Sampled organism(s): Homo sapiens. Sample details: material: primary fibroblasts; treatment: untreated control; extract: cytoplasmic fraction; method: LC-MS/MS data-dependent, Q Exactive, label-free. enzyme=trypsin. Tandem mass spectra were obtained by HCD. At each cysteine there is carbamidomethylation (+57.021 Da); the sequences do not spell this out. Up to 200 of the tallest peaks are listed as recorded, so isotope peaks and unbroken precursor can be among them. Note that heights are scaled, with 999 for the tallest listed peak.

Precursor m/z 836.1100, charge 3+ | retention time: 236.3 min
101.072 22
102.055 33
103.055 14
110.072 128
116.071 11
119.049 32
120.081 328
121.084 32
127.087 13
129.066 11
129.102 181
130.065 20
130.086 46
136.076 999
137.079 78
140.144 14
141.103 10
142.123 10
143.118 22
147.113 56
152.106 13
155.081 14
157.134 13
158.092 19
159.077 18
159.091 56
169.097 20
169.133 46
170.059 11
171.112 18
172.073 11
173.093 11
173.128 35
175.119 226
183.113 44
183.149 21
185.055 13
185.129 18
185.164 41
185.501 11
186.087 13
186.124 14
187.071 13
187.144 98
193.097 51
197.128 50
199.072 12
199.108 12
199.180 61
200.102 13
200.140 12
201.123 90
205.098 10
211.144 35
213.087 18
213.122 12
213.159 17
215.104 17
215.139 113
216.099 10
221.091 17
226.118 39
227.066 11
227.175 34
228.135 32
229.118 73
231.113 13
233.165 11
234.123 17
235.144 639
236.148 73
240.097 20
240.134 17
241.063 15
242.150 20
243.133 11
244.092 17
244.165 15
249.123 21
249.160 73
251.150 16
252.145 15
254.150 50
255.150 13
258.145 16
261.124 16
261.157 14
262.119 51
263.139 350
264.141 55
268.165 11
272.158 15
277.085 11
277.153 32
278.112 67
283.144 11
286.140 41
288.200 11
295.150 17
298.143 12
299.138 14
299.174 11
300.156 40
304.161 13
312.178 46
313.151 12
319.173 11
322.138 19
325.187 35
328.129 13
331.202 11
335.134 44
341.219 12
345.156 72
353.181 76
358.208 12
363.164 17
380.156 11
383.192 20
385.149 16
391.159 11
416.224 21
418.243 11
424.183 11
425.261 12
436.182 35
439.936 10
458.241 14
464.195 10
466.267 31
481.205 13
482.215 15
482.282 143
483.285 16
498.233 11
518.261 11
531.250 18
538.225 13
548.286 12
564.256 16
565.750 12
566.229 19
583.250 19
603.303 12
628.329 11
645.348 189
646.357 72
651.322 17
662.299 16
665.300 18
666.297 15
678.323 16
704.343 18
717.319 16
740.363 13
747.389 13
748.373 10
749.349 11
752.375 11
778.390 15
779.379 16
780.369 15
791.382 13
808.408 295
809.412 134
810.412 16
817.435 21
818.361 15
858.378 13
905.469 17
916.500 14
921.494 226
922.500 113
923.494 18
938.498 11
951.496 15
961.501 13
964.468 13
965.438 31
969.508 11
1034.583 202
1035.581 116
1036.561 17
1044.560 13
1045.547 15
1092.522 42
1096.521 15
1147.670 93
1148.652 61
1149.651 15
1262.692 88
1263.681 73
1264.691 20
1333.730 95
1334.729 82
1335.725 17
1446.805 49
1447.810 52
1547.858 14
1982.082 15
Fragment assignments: 175.119 is y1+ +R, 312.178 is y2+ +H, 425.261 is y3+ +L, 482.282 is y4+ +G, 645.348 is y5+ +Y, 808.408 is y6+ +Y, 921.494 is y7+ +L, 1034.583 is y8+ +L, 1147.670 is y9+ +I, 1262.692 is y10+ +D, 1333.730 is y11+ +A, 1446.805 is y12+ +L, 1547.858 is y13+ +T, 263.139 is b2+ +VY, 158.092 is y1-NH3+, 295.150 is y2-NH3+, 628.329 is y5-NH3+, 791.382 is y6-NH3+, 358.208 is b3-H2O+, 235.144 is a2+, 143.118 is GL-CO internal, 157.134 is LA-CO internal, 159.077 is TG internal, 171.112 is GL internal, 185.129 is LA internal, 187.071 is AD internal, 187.144 is LT-CO internal, 193.097 is GY-CO internal, 197.128 is LT-H2O internal, 199.180 is IL-CO internal, 201.123 is DI-CO internal, 215.139 is LT internal, 221.091 is GY internal, 227.175 is IL internal, 229.118 is DI internal, 231.113 is FT-H2O internal, 234.123 is NF-CO internal, 249.123 is FT internal, 249.160 is YL-CO internal, 251.150 is LH internal, 254.150 is LTG-H2O internal, 262.119 is NF internal, 272.158 is LTG internal, 277.153 is YL internal, 278.112 is YN internal, 300.156 is LAD internal, 322.138 is TGY internal, 335.134 is GYN internal, 345.156 is NFT-H2O internal, 363.164 is NFT internal, 436.182 is TGYN internal, 110.072 is immonium H, 120.081 is immonium F, 136.076 is immonium Y, 121.084 is immonium F iso1, 137.079 is immonium Y iso1, 236.148 is a2+ iso1, 255.150 is LTG-H2O internal iso1, 264.141 is b2+ iso1, 483.285 is y4+ iso1, 646.357 is y5+ iso1, 809.412 is y6+ iso1, 810.412 is y6+ iso2, 922.500 is y7+ iso1, 1035.581 is y8+ iso1, 1334.729 is y11+ iso1, 1335.725 is y11+ iso2, 1447.810 is y12+ iso1
Top candidate: VYLTGYNFTLADILLYYGLHR at M+1 - 60% or VYLTGYN(+0.98)FTLADILLYYGLHR - 25%
Either deamidation, or the instrument picked a heavier isotope.
Protein: Eukaryotic translation elongation factor 1 epsilon-1 (EEF1E1, O43324)
Neutral mass: 2505.308 Da (M+1 peak)